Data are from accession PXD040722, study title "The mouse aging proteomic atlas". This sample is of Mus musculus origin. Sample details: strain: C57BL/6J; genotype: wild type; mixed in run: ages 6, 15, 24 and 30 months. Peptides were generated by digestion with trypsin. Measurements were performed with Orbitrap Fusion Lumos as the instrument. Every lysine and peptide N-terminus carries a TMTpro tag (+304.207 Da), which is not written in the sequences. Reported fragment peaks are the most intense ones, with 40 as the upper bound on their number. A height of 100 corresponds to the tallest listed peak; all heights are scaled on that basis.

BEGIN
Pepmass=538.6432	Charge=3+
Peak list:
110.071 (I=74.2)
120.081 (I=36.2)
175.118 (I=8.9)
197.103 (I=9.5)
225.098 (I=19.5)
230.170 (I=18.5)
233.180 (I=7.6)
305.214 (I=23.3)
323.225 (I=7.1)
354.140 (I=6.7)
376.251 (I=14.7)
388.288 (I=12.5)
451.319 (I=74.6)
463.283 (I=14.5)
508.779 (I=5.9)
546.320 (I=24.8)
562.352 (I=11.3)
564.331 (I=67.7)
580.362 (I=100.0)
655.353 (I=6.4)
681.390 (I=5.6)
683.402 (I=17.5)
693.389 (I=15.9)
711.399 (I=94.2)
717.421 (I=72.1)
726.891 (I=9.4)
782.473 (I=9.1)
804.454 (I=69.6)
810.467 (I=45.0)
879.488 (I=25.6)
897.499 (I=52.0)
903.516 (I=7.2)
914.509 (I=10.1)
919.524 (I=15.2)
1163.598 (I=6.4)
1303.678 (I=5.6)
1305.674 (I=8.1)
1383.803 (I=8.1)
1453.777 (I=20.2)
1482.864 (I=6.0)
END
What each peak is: y1 at 451.319, y2 at 580.362, y3 at 717.421, y4 at 804.454, y5 at 903.516, b1 at 376.251, b2 at 463.283, b3 at 564.331, b4 at 711.399, b5 at 810.467, b6 at 897.499, b8 at 1163.598, y2-H2O at 562.352, b3-H2O at 546.320, b4-H2O at 693.389, b6-H2O at 879.488, b7-H2O^2 at 508.779, a4 at 683.402, a5 at 782.473, SH-CO internal at 197.103, SH internal at 225.098, SHE internal at 354.140, imm. H at 110.071, imm. F at 120.081, cleaved tag at 305.214
Proposed sequence: ASTFVSHEK - 0.99
Matched intensity: 86% | Cleavages seen: 8 of 8 | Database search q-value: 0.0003 | Protein match: LETM1 domain-containing protein 1 (Letmd1, Q924L1) | Species: Mus musculus | Neutral mass: 1612.908 Da | Residues whose order the peaks leave open: none